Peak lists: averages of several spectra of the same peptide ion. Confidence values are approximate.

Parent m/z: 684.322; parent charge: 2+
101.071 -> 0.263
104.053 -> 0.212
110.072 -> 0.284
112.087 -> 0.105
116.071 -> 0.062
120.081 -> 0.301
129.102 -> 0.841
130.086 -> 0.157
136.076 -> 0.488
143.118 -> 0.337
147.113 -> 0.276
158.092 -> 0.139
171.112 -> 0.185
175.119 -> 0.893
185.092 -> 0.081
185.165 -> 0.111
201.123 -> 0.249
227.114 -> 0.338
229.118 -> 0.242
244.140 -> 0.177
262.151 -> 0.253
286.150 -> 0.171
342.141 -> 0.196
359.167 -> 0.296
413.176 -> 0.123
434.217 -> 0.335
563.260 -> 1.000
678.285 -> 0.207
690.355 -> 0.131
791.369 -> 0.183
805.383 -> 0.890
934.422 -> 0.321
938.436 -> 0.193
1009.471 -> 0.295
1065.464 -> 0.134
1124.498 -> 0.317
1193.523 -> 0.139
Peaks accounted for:
| m/z | ion |
|---|---|
| 175.12 | y1+ +R |
| 434.22 | y3+ +MQ |
| 563.26 | y4+ +E |
| 678.29 | y5+ +D |
| 791.37 | y6+ +I |
| 938.44 | y7+ +F |
| 1009.47 | y8+ +A |
| 1124.50 | y9+ +D |
| 244.14 | b2+ +SR |
| 359.17 | b3+ +D |
| 690.36 | b6+ +AFI |
| 805.38 | b7+ +D |
| 934.42 | b8+ +E |
| 1065.46 | b9+ +M |
| 1193.52 | b10+ +Q |
| 158.09 | y1-NH3+ |
| 286.15 | y2-NH3+ |
| 227.11 | b2-NH3+ |
| 342.14 | b3-NH3+ |
| 413.18 | b4-NH3+ |
| 201.12 | internal-ID-CO |
| 229.12 | internal-ID |
| 101.07 | Q immonium |
| 104.05 | M immonium |
| 112.09 | R-NH3 immonium |
| 120.08 | F immonium |
Suggested sequence: SRDAFIDEMQR
Probability: 99%
Molecular formula: C56H90N18O20S
Intensity explained: 72%
Species: Escherichia coli
Order taken from the database: S1-R2

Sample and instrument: Taxon: Escherichia coli. Spectra were acquired by HCD fragmentation.